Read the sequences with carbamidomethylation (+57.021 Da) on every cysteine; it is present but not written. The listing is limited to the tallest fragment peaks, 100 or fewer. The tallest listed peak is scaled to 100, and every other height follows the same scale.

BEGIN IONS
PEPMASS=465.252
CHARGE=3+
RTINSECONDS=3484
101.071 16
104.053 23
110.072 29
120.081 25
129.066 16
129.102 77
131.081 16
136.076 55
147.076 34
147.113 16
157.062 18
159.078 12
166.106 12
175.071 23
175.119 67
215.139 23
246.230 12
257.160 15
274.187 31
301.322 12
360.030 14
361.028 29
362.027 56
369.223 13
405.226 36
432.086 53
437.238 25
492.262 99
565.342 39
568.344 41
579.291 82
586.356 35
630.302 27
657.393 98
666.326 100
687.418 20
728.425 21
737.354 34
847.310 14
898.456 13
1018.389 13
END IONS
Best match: KLLGSSAASSSMVR (99%)
Calculated monoisotopic mass: 1392.7395 Da
Bonds covered: 8 of 13
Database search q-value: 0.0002
From protein: Uncharacterized protein (LtaPh_2719700, A0A640KKQ5)
Location: 818-831
Taxon: Leishmania tarentolae
Fragment matches: {"imm. M": 104.053, "int. SA-CO": 131.081, "int. SS-CO": 147.076, "int. SS-H2O": 157.062, "int. SA": 159.078, "int. SS": 175.071, "y1": 175.119, "y2-NH3": 257.160, "y2": 274.187, "y3": 405.226, "y4": 492.262, "b6-H2O": 568.344, "y5": 579.291, "b6": 586.356, "b7": 657.393, "y6": 666.326, "b8": 728.425, "y7": 737.354}

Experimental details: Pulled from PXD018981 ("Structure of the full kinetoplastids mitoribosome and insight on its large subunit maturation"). The study covers Leishmania tarentolae and Trypanosoma cruzi cruzi. Cleaved with trypsin. The experiment used Q Exactive as its mass spectrometer.